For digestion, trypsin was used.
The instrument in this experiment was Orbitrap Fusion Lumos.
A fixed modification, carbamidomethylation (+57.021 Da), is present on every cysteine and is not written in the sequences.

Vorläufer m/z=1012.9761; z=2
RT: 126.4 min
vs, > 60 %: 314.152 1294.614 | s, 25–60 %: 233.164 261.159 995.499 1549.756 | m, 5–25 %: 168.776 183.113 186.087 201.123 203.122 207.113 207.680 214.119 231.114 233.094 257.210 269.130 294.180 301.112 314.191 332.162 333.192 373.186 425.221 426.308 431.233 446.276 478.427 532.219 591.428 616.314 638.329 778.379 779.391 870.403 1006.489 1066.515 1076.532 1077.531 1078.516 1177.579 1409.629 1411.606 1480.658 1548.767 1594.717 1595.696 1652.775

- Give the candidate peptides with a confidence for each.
  VTMVNADPMGEEINVMFK - firm

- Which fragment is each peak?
  183.113: b2-H2O, 186.087: internal-NA, 201.123: b2, 203.122: internal-MV-CO, 214.119: internal-VN, 231.114: internal-MV, 233.094: internal-TM, 294.180: y2, 301.112: internal-NAD, 314.152: b3-H2O, 332.162: b3, 425.221: y3, 431.233: b4, 616.314: b6, 638.329: y5, 1066.515: y9, 1294.614: y11, 1409.629: y12, 1480.658: y13, 1594.717: y14

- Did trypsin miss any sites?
  Zero.